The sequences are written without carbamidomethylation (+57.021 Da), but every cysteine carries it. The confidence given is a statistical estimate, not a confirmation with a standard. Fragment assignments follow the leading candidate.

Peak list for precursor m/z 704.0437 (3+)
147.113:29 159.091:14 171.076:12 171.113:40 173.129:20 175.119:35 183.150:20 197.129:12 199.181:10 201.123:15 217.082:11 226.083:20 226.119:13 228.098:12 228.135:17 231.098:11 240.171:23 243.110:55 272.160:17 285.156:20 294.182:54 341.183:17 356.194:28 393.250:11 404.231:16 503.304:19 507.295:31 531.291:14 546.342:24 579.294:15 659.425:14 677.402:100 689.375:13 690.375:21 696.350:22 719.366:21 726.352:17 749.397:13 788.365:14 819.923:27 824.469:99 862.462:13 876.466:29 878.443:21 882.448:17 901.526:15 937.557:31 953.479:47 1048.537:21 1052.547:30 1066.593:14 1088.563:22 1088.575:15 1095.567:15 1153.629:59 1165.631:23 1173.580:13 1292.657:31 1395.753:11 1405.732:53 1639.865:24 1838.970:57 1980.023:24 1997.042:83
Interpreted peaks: 677.402: y6, 824.469: y7, 1997.042: y18, 1153.629: y10, 1838.970: y16, 294.182: y2, 171.113: b2, 507.295: y4, 937.557: y8, 876.466: y15^2, 147.113: y1, 819.923: y14^2, 1980.023: y18-NH3, 285.156: int GIN, 173.129: int SL-CO, 341.183: b4-H2O, 228.135: int LN, 272.160: b3, 201.123: int SL, 1066.593: y9, 689.375: y12-H2O^2, 1173.580: b11, 197.129: y3^2, 393.250: y3, 1395.753: y12, 217.082: int SE
Best candidate: LGTSLNENKSELFGINVFK (confidence 99%)
Modified residues: none
Calculated mass: 2109.1106 Da
Precursor error: -0.6 ppm
Share of listed intensity explained: 51%
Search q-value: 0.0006
Order taken from the database: N6-E7, N8-K9, G14-I15

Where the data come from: The biological source of the sample is Enterobacter cloacae. Enzyme: trypsin. Analysis was carried out on Q Exactive Plus. Multiply charged fragments may be listed at their singly charged m/z, since the data were charge-deconvoluted.